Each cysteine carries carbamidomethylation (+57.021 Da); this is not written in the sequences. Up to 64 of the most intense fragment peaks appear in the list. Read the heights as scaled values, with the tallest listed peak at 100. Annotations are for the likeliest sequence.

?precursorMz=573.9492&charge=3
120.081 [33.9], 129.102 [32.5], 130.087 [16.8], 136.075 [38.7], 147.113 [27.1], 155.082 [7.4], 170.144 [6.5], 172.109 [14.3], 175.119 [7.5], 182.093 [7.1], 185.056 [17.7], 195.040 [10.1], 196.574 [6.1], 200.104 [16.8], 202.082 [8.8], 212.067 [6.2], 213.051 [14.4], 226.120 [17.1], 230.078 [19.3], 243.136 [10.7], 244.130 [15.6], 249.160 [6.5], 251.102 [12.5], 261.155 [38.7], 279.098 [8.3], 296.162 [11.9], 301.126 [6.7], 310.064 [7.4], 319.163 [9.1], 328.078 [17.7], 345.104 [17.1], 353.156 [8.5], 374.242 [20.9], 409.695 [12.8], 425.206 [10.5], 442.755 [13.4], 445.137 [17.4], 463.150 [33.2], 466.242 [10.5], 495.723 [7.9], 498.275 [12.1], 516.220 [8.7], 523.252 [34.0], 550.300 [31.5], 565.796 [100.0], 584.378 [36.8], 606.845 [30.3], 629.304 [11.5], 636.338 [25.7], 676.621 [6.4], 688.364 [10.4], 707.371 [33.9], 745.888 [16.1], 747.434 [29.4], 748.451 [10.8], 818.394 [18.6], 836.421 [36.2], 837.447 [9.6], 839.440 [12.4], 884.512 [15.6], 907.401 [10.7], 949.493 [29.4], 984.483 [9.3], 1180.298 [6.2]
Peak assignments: 147.113 = y1 +K, 261.155 = y2 +N, 374.242 = y3 +L, 584.378 = y5 +PI, 747.434 = y6 +Y, 884.512 = y7 +H, 442.755 = y7^2, 550.300 = y9^2 +SQ, 606.845 = y10^2 +L, 688.364 = y11^2 +Y, 745.888 = y12^2 +D, 230.078 = b2 +DN, 345.104 = b3 +D, 129.102 = y1-H2O, 130.087 = y1-NH3, 244.130 = y2-NH3, 498.275 = y8-NH3^2, 212.067 = b2-H2O, 213.051 = b2-NH3, 328.078 = b3-NH3, 202.082 = a2, 353.156 = SQH internal, 466.242 = LSQH internal, 516.220 = SQHY internal, 136.075 = Y immonium
Sequence: DNDYLSQHYPILNK
Estimated probability: 99%
Modifications: none
Precursor mass error: -0.4 ppm
Matched intensity: 43%
Cleavages seen: 10 of 13
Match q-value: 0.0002
Organism: Aspergillus oryzae
Looks chimeric with: QALEALGFGDK (2+), giving 200.104 = b2, 319.163 = y3, 523.252 = y5, 636.338 = y6, 707.371 = y7, 836.421 = y8

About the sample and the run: Organisms in this study: Lathyrus oleraceus and Aspergillus oryzae RIB40. Experimental condition: material: aqueous extract of colonized pea; time: 7 days; medium: whole yellow pea (solid-state fermentation). The enzyme used for digestion was trypsin. The mass spectrometer used for acquisition was Orbitrap Exploris 480.